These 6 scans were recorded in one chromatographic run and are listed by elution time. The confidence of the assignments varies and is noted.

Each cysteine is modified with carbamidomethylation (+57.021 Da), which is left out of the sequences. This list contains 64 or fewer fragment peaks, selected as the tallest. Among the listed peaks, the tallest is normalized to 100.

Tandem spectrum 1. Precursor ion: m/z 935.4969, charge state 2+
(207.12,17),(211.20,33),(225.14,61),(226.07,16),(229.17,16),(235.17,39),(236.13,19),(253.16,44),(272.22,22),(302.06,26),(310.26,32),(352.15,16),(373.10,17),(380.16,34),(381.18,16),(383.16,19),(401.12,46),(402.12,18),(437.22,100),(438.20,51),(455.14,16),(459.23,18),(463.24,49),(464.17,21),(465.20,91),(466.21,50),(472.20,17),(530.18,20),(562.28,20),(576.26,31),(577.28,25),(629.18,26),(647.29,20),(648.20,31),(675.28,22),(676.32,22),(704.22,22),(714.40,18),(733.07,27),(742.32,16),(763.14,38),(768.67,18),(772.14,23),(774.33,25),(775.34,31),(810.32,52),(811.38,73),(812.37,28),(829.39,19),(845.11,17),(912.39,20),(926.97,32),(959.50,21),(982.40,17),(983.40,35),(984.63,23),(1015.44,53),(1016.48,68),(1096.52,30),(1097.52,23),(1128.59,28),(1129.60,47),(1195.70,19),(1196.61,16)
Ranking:
1. VGDEVEIIGLQEENK[Butyryl]K 0.35
2. something else 0.65
Precursor neutral mass: 1868.979 Da
Marked peaks:
(207.12,17) ?,(211.20,33) ?,(225.14,61) ?,(226.07,16) ?,(229.17,16) ?,(235.17,39) ?,(236.13,19) ?,(253.16,44) ?,(272.22,22) b3+,(302.06,26) ?,(310.26,32) ?,(352.15,16) ?,(373.10,17) a4+,(380.16,34) ?,(381.18,16) ?,(383.16,19) b4-H2O+,(401.12,46) b4+,(402.12,18) ?,(437.22,100) ?,(438.20,51) ?,(455.14,16) ?,(459.23,18) y3+,(463.24,49) ?,(464.17,21) ?,(465.20,91) ?,(466.21,50) ?,(472.20,17) a5+,(530.18,20) ?,(562.28,20) ?,(576.26,31) ?,(577.28,25) ?,(629.18,26) b6+,(647.29,20) ?,(648.20,31) ?,(675.28,22) ?,(676.32,22) ?,(704.22,22) ?,(714.40,18) a7+,(733.07,27) ?,(742.32,16) b7+,(763.14,38) ?,(768.67,18) ?,(772.14,23) ?,(774.33,25) ?,(775.34,31) ?,(810.32,52) ?,(811.38,73) ?,(812.37,28) ?,(829.39,19) ?,(845.11,17) ?,(912.39,20) b9+,(926.97,32) ?,(959.50,21) ?,(982.40,17) ?,(983.40,35) ?,(984.63,23) ?,(1015.44,53) y8+,(1016.48,68) ?,(1096.52,30) ?,(1097.52,23) ?,(1128.59,28) y9+,(1129.60,47) ?,(1195.70,19) ?,(1196.61,16) ?

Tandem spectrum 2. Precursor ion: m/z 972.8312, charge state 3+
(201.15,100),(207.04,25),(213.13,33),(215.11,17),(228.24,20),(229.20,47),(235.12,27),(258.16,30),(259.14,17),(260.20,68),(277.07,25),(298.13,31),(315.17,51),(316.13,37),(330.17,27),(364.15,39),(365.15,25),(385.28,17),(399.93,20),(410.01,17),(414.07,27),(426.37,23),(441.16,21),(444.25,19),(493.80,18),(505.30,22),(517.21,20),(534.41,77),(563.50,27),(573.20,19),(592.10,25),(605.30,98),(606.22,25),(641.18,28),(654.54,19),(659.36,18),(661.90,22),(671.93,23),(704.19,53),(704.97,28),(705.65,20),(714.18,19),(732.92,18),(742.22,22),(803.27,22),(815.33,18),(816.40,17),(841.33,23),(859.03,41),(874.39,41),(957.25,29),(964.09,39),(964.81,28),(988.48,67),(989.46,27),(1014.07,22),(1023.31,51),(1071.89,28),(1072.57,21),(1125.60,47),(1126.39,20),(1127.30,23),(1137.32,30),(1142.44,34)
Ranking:
1. SLEEGQEVSFEIVEGNRGPQASNVVKL with an M+1 precursor 0.30
2. SLEEGQEVSFEIVEGN[Deamidated]RGPQASNVVKL 0.20
3. SLEEGQEVSFEIVEGNRGPQ[Deamidated]ASNVVKL 0.15
4. SLEEGQEVSFEIVEGNRGPQASN[Deamidated]VVKL 0.15
5. something else 0.20
Precursor neutral mass: 2915.472 Da (M+1 peak)
Marked peaks under the best match:
(201.15,100) b2+,(207.04,25) ?,(213.13,33) ?,(215.11,17) ?,(228.24,20) ?,(229.20,47) ?,(235.12,27) ?,(258.16,30) ?,(259.14,17) ?,(260.20,68) y2+,(277.07,25) ?,(298.13,31) ?,(315.17,51) ?,(316.13,37) ?,(330.17,27) b3+,(364.15,39) ?,(365.15,25) ?,(385.28,17) ?,(399.93,20) ?,(410.01,17) ?,(414.07,27) ?,(426.37,23) ?,(441.16,21) b4-H2O+ or y4-NH3+,(444.25,19) ?,(493.80,18) ?,(505.30,22) ?,(517.21,20) ?,(534.41,77) ?,(563.50,27) ?,(573.20,19) ?,(592.10,25) ?,(605.30,98) ?,(606.22,25) ?,(641.18,28) ?,(654.54,19) ?,(659.36,18) y6+,(661.90,22) ?,(671.93,23) ?,(704.19,53) ?,(704.97,28) ?,(705.65,20) ?,(714.18,19) ?,(732.92,18) ?,(742.22,22) ?,(803.27,22) ?,(815.33,18) ?,(816.40,17) ?,(841.33,23) y16++ or y8-NH3+,(859.03,41) ?,(874.39,41) b16++,(957.25,29) ?,(964.09,39) ?,(964.81,28) ?,(988.48,67) ?,(989.46,27) ?,(1014.07,22) ?,(1023.31,51) ?,(1071.89,28) ?,(1072.57,21) y20++,(1125.60,47) ?,(1126.39,20) ?,(1127.30,23) ?,(1137.32,30) ?,(1142.44,34) ?

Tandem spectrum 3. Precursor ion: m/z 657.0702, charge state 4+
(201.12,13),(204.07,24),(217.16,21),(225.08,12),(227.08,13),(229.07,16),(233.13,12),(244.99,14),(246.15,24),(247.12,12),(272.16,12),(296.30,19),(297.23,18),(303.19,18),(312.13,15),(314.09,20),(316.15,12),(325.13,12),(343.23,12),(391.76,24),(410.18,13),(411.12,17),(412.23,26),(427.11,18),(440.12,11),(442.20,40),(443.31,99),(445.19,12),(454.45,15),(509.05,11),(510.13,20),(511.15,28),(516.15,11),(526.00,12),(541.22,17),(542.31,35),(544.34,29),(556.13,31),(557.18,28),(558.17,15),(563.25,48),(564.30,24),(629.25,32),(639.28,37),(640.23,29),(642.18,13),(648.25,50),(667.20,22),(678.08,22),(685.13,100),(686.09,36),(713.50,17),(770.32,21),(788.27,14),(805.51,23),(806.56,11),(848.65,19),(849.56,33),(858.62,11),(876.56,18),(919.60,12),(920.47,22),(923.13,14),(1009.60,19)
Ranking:
1. HSSDEEPFSALAFK[Butyryl]VMTDPYVGK 0.70
2. something else 0.30
Precursor neutral mass: 2624.252 Da
Marked peaks:
(201.12,13) ?,(204.07,24) y2+,(217.16,21) ?,(225.08,12) b2+,(227.08,13) ?,(229.07,16) ?,(233.13,12) ?,(244.99,14) ?,(246.15,24) ?,(247.12,12) ?,(272.16,12) ?,(296.30,19) ?,(297.23,18) ?,(303.19,18) y3+,(312.13,15) b3+,(314.09,20) ?,(316.15,12) ?,(325.13,12) ?,(343.23,12) b6++,(391.76,24) b7++,(410.18,13) ?,(411.12,17) ?,(412.23,26) ?,(427.11,18) b4+,(440.12,11) ?,(442.20,40) ?,(443.31,99) ?,(445.19,12) ?,(454.45,15) ?,(509.05,11) ?,(510.13,20) ?,(511.15,28) ?,(516.15,11) ?,(526.00,12) ?,(541.22,17) ?,(542.31,35) ?,(544.34,29) b10++,(556.13,31) b5+,(557.18,28) ?,(558.17,15) ?,(563.25,48) y5+,(564.30,24) y5+ 13C,(629.25,32) ?,(639.28,37) ?,(640.23,29) ?,(642.18,13) ?,(648.25,50) ?,(667.20,22) b6-H2O+,(678.08,22) y11++,(685.13,100) b6+,(686.09,36) b6+ 13C,(713.50,17) y12++,(770.32,21) y13++,(788.27,14) ?,(805.51,23) y14++,(806.56,11) ?,(848.65,19) ?,(849.56,33) ?,(858.62,11) b15++,(876.56,18) ?,(919.60,12) ?,(920.47,22) ?,(923.13,14) ?,(1009.60,19) ?

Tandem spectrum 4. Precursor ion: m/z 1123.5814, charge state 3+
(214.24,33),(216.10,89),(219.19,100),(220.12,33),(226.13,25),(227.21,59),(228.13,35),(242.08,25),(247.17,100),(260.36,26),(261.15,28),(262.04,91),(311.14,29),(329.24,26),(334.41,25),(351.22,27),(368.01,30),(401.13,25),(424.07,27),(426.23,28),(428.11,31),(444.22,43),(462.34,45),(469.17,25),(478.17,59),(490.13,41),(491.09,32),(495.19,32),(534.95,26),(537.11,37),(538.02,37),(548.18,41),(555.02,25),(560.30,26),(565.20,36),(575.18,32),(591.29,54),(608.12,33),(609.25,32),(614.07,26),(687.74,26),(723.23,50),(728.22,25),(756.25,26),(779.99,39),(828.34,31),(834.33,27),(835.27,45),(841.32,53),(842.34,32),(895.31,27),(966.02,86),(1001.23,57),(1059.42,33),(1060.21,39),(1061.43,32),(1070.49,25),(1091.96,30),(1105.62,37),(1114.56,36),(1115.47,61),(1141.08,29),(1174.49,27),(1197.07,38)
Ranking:
1. FVSQIGFPVIVRPAYTLGGTGGGICSN[Deamidated]ETELK 0.50
2. FVSQIGFPVIVRPAYTLGGTGGGICSNETELK with an M+1 precursor 0.20
3. something else 0.30
Deamidation and a 13C precursor both add about 1 Da.
Precursor neutral mass: 3367.722 Da
Marked peaks under the best match:
(214.24,33) ?,(216.10,89) ?,(219.19,100) a2+,(220.12,33) ?,(226.13,25) ?,(227.21,59) ?,(228.13,35) ?,(242.08,25) y2-H2O+,(247.17,100) b2+,(260.36,26) y2+,(261.15,28) ?,(262.04,91) ?,(311.14,29) ?,(329.24,26) ?,(334.41,25) b3+,(351.22,27) ?,(368.01,30) ?,(401.13,25) ?,(424.07,27) ?,(426.23,28) ?,(428.11,31) ?,(444.22,43) ?,(462.34,45) b4+,(469.17,25) ?,(478.17,59) ?,(490.13,41) y4+,(491.09,32) ?,(495.19,32) ?,(534.95,26) ?,(537.11,37) ?,(538.02,37) ?,(548.18,41) ?,(555.02,25) ?,(560.30,26) ?,(565.20,36) ?,(575.18,32) b5+,(591.29,54) ?,(608.12,33) ?,(609.25,32) ?,(614.07,26) ?,(687.74,26) ?,(723.23,50) ?,(728.22,25) y21+++,(756.25,26) ?,(779.99,39) ?,(828.34,31) ?,(834.33,27) ?,(835.27,45) ?,(841.32,53) ?,(842.34,32) ?,(895.31,27) ?,(966.02,86) ?,(1001.23,57) ?,(1059.42,33) ?,(1060.21,39) ?,(1061.43,32) ?,(1070.49,25) b10-H2O+,(1091.96,30) y21++,(1105.62,37) ?,(1114.56,36) ?,(1115.47,61) ?,(1141.08,29) y22++,(1174.49,27) ?,(1197.07,38) ?

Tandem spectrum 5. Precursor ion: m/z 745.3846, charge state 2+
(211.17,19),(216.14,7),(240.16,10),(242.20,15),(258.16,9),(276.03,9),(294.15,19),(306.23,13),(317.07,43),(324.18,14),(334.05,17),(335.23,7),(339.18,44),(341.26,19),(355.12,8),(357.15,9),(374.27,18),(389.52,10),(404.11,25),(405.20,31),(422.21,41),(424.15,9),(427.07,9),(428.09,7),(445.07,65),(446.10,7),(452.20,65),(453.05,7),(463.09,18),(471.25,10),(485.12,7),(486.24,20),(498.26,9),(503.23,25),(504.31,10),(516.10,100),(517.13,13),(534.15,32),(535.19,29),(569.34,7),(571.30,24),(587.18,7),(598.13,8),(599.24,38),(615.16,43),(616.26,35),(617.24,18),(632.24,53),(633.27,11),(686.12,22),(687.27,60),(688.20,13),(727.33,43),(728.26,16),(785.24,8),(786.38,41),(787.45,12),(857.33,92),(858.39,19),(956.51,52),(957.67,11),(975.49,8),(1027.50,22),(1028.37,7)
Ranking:
1. GM[Oxidation]EQ[Deamidated]AVAVAIENLK 0.95
Molecular formula: C63H108N16O23S; Calculated monoisotopic mass: 1488.7494 Da; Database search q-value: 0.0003; Precursor neutral mass: 1488.755 Da
Marked peaks:
(211.17,19) ?,(216.14,7) ?,(240.16,10) ?,(242.20,15) ?,(258.16,9) ?,(276.03,9) ?,(294.15,19) ?,(306.23,13) ?,(317.07,43) ?,(324.18,14) ?,(334.05,17) b3+,(335.23,7) ?,(339.18,44) ?,(341.26,19) ?,(355.12,8) ?,(357.15,9) y3-NH3+,(374.27,18) y3+,(389.52,10) ?,(404.11,25) ?,(405.20,31) ?,(422.21,41) ?,(424.15,9) ?,(427.07,9) ?,(428.09,7) ?,(445.07,65) b4-H2O+,(446.10,7) ?,(452.20,65) ?,(453.05,7) ?,(463.09,18) b4+,(471.25,10) ?,(485.12,7) y4-H2O+,(486.24,20) y4-NH3+,(498.26,9) ?,(503.23,25) y4+,(504.31,10) y4+ 13C,(516.10,100) b5-H2O+,(517.13,13) ?,(534.15,32) b5+,(535.19,29) ?,(569.34,7) ?,(571.30,24) ?,(587.18,7) ?,(598.13,8) y5-H2O+,(599.24,38) y5-NH3+,(615.16,43) b6-H2O+,(616.26,35) ?,(617.24,18) ?,(632.24,53) ?,(633.27,11) ?,(686.12,22) b7-H2O+,(687.27,60) y6+,(688.20,13) y6+ 13C,(727.33,43) ?,(728.26,16) ?,(785.24,8) b8-H2O+,(786.38,41) y7+,(787.45,12) y7+ 13C,(857.33,92) y8+,(858.39,19) y8+ 13C,(956.51,52) y9+,(957.67,11) y9+ 13C,(975.49,8) ?,(1027.50,22) y10+,(1028.37,7) y10+ 13C

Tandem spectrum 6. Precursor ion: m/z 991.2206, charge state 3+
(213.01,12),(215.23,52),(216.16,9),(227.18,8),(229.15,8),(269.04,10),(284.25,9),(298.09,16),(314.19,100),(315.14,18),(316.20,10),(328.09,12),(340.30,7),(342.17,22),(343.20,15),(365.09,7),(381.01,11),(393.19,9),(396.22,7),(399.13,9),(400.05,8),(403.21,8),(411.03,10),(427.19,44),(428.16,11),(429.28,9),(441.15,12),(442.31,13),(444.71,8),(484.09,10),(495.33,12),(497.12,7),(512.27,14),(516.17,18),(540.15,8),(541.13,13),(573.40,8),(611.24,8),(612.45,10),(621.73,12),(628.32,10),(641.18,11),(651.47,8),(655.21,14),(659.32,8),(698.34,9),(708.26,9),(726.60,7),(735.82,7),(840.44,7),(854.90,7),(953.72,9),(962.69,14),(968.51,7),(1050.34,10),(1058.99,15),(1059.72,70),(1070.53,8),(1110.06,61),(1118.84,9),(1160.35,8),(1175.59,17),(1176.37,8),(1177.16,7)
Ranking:
1. DVVLLDVTPLSLGIETMGGVFTK[Butyryl]LIDR 0.65
2. something else 0.35
Precursor neutral mass: 2970.640 Da
Marked peaks:
(213.01,12) ?,(215.23,52) b2+,(216.16,9) ?,(227.18,8) ?,(229.15,8) ?,(269.04,10) ?,(284.25,9) ?,(298.09,16) ?,(314.19,100) b3+,(315.14,18) ?,(316.20,10) ?,(328.09,12) ?,(340.30,7) ?,(342.17,22) ?,(343.20,15) ?,(365.09,7) ?,(381.01,11) ?,(393.19,9) ?,(396.22,7) ?,(399.13,9) ?,(400.05,8) ?,(403.21,8) y3+,(411.03,10) ?,(427.19,44) b4+,(428.16,11) b4+ 13C,(429.28,9) ?,(441.15,12) ?,(442.31,13) ?,(444.71,8) ?,(484.09,10) ?,(495.33,12) ?,(497.12,7) ?,(512.27,14) a5+,(516.17,18) y4+,(540.15,8) b5+,(541.13,13) ?,(573.40,8) ?,(611.24,8) ?,(612.45,10) ?,(621.73,12) ?,(628.32,10) ?,(641.18,11) ?,(651.47,8) ?,(655.21,14) b6+,(659.32,8) ?,(698.34,9) ?,(708.26,9) ?,(726.60,7) ?,(735.82,7) ?,(840.44,7) ?,(854.90,7) ?,(953.72,9) ?,(962.69,14) y7+,(968.51,7) ?,(1050.34,10) ?,(1058.99,15) y19++,(1059.72,70) ?,(1070.53,8) ?,(1110.06,61) y20++,(1118.84,9) y9+,(1160.35,8) ?,(1175.59,17) y10+,(1176.37,8) ?,(1177.16,7) ?

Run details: The specimen is from Bacillus subtilis subsp. subtilis NCIB 3610 = ATCC 6051 = DSM 10. Sample details: strain: NCIB 3610; material: pellicle biofilm cells; time: 28 h. The proteins underwent trypsin digestion. MS/MS fragmentation: HCD. The fragment scans are low resolution (about ±0.5 m/z).